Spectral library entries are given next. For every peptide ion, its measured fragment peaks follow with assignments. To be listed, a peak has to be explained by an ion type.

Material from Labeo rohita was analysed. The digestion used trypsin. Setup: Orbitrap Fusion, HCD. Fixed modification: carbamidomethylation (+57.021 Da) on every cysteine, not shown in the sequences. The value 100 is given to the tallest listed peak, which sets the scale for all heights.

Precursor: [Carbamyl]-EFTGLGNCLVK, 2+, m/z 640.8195
102.05 : 25.5 (imm. E)
120.08 : 83.7 (imm. F)
129.10 : 15.9 (y1-H2O)
130.08 : 14.6 (y1-NH3)
145.06 : 27.7 (a1)
147.11 : 34.6 (y1)
173.05 : 100.0 (b1)
228.13 : 15.7 (internal GLG)
246.18 : 13.2 (y2)
320.12 : 40.0 (b2)
332.10 : 7.3 (internal GNC)
359.26 : 6.4 (y3)
403.16 : 16.2 (b3-H2O)
460.18 : 37.1 (b4-H2O)
519.29 : 10.0 (y4)
545.79 : 7.7 (y10-H2O 2+)
633.33 : 15.5 (y5)
690.35 : 89.5 (y6)
803.44 : 23.8 (y7)
860.46 : 88.7 (y8)
961.50 : 46.4 (y9)
1108.57 : 17.7 (y10)
ID confidence: good

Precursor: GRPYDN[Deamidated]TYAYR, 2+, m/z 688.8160
136.07 : 31.8 (imm. Y)
158.09 : 11.9 (y1-NH3)
175.12 : 47.5 (y1)
197.10 : 76.5 (b2-NH3)
214.13 : 38.2 (b2)
265.12 : 9.7 (internal TY)
321.16 : 11.4 (y2-NH3)
582.25 : 24.5 (y9 2+)
589.27 : 37.6 (b5)
673.33 : 100.0 (y5)
679.81 : 32.2 (prec-H2O 2+)
704.29 : 76.8 (b6)
788.35 : 38.3 (y6)
1039.43 : 24.9 (b9)
1066.45 : 19.0 (y8)
1163.49 : 68.1 (y9)
1174.50 : 14.7 (a10)
1202.51 : 18.5 (b10)
ID confidence: firm

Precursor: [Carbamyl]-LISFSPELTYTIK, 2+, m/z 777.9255
120.08 : 20.7 (imm. F)
129.10 : 66.2 (a1)
136.07 : 8.7 (imm. Y)
147.11 : 13.9 (y1)
157.10 : 62.1 (b1)
207.11 : 7.0 (internal SF-CO)
235.11 : 12.6 (internal SF)
242.18 : 8.6 (a2)
260.20 : 7.6 (y2)
270.18 : 67.1 (b2)
322.14 : 16.5 (internal SFS)
339.20 : 100.0 (b3-H2O)
357.21 : 17.7 (b3)
361.24 : 17.8 (y3)
482.77 : 25.8 (y8 2+)
486.27 : 25.8 (b4-H2O)
524.30 : 22.6 (y4)
625.35 : 25.6 (y5)
738.44 : 16.8 (y6)
964.53 : 100.0 (y8)
1051.56 : 88.6 (y9)
1198.62 : 29.6 (y10)
1285.65 : 68.8 (y11)
ID confidence: good

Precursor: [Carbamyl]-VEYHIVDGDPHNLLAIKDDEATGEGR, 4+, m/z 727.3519
110.07 : 18.3 (imm. H)
115.09 : 6.9 (a1)
136.07 : 19.4 (imm. Y)
143.08 : 10.1 (b1)
175.12 : 12.4 (y1)
232.14 : 19.5 (y2)
272.12 : 7.7 (b2)
418.20 : 11.9 (y4)
519.25 : 19.6 (y5)
539.24 : 14.3 (y10 2+)
572.24 : 22.6 (b4)
580.29 : 14.5 (y16 3+)
580.62 : 20.7 (y16 3+ 13C)
590.29 : 20.9 (y6)
612.64 : 100.0 (y17 3+)
646.36 : 14.8 (internal PHNLLA)
685.32 : 14.5 (b5)
719.32 : 13.4 (y7)
801.40 : 29.8 (y15 2+)
834.36 : 12.1 (y8)
899.42 : 10.7 (b7)
918.45 : 12.3 (y17 2+)
949.38 : 37.1 (y9)
1071.46 : 54.6 (b9)
1077.46 : 17.9 (y10)
ID confidence: good